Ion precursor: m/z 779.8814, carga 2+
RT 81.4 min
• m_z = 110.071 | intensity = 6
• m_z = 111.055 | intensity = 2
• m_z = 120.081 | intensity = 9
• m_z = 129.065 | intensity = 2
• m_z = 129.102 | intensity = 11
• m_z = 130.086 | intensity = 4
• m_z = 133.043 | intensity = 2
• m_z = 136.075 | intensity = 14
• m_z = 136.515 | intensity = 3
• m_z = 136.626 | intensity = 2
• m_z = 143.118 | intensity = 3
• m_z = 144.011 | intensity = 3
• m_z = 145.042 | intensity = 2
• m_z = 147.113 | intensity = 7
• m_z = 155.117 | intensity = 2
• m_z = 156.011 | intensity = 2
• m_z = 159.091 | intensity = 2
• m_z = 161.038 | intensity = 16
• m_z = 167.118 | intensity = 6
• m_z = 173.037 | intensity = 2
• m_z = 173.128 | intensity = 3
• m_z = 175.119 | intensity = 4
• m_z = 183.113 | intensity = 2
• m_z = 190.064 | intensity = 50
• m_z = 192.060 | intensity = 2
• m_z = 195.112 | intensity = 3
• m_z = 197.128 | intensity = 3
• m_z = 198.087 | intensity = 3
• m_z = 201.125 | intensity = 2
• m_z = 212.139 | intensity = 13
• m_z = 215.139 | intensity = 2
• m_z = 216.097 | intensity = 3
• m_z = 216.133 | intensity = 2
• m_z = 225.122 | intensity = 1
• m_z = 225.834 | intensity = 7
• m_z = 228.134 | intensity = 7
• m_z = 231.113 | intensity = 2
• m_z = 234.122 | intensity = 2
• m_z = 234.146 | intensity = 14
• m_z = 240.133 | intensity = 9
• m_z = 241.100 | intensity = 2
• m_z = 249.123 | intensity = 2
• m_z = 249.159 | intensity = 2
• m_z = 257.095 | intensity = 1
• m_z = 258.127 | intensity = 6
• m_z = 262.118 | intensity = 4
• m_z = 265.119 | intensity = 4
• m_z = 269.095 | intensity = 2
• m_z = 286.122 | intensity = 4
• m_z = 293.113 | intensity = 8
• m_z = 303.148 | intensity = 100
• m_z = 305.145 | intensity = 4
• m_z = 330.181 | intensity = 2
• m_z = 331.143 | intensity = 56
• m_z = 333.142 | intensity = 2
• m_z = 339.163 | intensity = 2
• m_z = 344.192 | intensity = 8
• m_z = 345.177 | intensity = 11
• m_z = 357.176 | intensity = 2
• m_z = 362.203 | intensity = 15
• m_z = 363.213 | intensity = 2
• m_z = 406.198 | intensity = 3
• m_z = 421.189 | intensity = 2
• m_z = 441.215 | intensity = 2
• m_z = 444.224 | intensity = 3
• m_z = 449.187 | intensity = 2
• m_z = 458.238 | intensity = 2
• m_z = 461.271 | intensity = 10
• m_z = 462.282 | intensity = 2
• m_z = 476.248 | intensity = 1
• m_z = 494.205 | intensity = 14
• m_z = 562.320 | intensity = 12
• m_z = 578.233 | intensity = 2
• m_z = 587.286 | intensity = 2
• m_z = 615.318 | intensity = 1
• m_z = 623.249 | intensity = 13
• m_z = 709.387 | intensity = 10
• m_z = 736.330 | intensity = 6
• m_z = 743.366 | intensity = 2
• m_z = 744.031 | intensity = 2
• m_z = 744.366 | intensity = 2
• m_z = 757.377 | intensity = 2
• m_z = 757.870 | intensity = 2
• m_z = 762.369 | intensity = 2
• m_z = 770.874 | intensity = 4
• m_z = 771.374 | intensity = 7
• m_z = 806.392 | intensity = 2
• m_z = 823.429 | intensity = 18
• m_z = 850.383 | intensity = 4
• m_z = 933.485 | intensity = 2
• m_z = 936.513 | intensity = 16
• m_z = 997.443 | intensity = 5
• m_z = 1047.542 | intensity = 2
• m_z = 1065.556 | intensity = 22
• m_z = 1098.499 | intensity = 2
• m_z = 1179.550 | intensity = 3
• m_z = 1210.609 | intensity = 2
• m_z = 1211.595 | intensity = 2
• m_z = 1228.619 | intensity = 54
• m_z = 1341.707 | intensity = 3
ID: [Carbamidomethyl]-C[Carbamidomethyl]LYELNFTVQSK
Confidence: medium
Neutral mass: 1557.748 Da
Matched peaks: 120.081 [F immonium], 129.102 [y1-H2O], 130.086 [y1-NH3], 133.043 [C(cam) immonium], 136.075 [Y immonium], 147.113 [y1], 173.128 [int TV-CO], 183.113 [int TV-H2O], 190.064 [a1], 198.087 [int QS-H2O], 201.125 [int TV], 216.097 [int QS], 216.133 [y2-H2O], 228.134 [int LN], 231.113 [int FT-H2O], 234.122 [int NF-CO], 234.146 [y2], 249.123 [int FT], 262.118 [int NF], 265.119 [int YE-CO], 293.113 [int YE], 303.148 [a2], 331.143 [b2], 339.163 [int ELN-H2O], 344.192 [y3-H2O], 345.177 [y3-NH3], 357.176 [int ELN], 362.203 [y3], 406.198 [int LYE], 461.271 [y4], 476.248 [int LNFT], 494.205 [b3], 562.320 [y5], 623.249 [b4], 709.387 [y6], 736.330 [b5], 770.874 [prec-H2O++], 771.374 [prec-NH3++], 823.429 [y7], 850.383 [b6], 936.513 [y8], 997.443 [b7], 1047.542 [y9-H2O], 1065.556 [y9], 1098.499 [b8], 1179.550 [b9-H2O], 1210.609 [y10-H2O], 1211.595 [y10-NH3], 1228.619 [y10], 1341.707 [y11]

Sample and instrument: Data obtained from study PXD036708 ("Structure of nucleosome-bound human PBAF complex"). The sample originates from Homo sapiens. Sample details: strain: Expi293F; material: purified recombinant PBAF complex bound to acetylated nucleosome; treatment: DSS cross-linking with ADP-BeF3. The digesting enzyme was trypsin. Tandem mass spectra were obtained on Q Exactive by means of HCD fragmentation.